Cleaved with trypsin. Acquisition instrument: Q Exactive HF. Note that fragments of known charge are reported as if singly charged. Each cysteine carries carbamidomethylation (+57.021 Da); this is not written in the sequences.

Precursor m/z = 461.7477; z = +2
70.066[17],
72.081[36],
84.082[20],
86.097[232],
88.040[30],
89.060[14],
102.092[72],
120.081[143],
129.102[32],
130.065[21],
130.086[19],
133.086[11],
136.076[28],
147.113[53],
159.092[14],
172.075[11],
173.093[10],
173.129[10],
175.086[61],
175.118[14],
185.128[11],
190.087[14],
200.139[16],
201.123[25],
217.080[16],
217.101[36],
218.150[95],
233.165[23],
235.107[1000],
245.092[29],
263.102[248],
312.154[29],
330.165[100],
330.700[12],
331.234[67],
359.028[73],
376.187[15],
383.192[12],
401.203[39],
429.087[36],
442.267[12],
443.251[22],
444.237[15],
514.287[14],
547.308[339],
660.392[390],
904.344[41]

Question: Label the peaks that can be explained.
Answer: 235.107 a2; 660.392 y6; 547.308 y5; 263.102 b2; 86.097 imm(L/I); 120.081 imm(F); 330.165 int LSE; 218.150 y2; 331.234 y3; 147.113 y1; 401.203 int SELA; 129.102 y1-H2O; 88.040 a1; 245.092 b2-H2O; 312.154 int LSE-H2O; 201.123 y2-NH3; 443.251 y4-NH3; 84.082 imm(K-NH3); 130.086 y1-NH3; 217.080 int SE; 200.139 y2-H2O; 376.187 b3; 330.700 y6++; 442.267 y4-H2O; 185.128 int LA

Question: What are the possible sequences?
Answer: DFLSELAK [confident]

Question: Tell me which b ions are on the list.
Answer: b2 and b3.

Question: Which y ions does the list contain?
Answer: y1, y2, y3, y5 and y6.